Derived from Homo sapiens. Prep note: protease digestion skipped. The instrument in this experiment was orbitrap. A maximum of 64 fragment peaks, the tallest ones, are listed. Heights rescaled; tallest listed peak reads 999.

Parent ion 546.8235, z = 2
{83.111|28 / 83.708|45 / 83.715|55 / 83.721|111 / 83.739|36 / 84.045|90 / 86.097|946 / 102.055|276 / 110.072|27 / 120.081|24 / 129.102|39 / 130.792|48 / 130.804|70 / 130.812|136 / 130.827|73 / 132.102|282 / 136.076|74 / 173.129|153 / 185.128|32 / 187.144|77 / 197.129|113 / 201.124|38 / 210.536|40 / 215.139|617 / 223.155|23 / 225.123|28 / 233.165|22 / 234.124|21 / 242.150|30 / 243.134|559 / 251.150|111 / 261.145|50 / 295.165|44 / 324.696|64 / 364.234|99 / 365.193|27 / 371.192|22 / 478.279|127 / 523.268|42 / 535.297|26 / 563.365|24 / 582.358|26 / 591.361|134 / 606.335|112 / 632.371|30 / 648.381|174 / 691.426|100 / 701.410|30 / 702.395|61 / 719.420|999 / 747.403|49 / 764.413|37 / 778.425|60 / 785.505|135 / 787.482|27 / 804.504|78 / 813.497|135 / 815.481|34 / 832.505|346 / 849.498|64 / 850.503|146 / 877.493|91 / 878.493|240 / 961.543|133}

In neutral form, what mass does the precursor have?
1091.632 Da [(m/z − 1.00728) × 2].

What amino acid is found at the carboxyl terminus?
Leucine or isoleucine, L/I.

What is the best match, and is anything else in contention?
  IHINIGALEL (99%)

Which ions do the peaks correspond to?
immonium E-H2O 84.045 | immonium L/I 86.097 | immonium E 102.055 | immonium H 110.072 | y1+ 132.102 | internal-AL 185.128 | a2+ 223.155 | internal-IGA 242.150 | y2-H2O+ 243.134 | b2+ 251.150 | y2+ 261.145 | b6++ 324.696 | b3+ 364.234 | internal-HIN 365.193 | internal-GALE 371.192 | b4+ 478.279 | a5+ 563.365 | b5+ 591.361 | b6+ 648.381 | a7+ 691.426 | b7-H2O+ 701.410 | b7-NH3+ 702.395 | b7+ 719.420 | a8+ 804.504 | b8-NH3+ 815.481 | b8+ 832.505 | b9+ 961.543

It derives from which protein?
Probable ATP-dependent RNA helicase DDX5 (DDX5, P17844), residues 298 to 307.

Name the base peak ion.
Ion b7+ is the peak at m/z 719.420: the first 7 residues (IHINIGA), charge 1+.

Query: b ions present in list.
b2, b3, b4, b5, b6, b7, b8 and b9.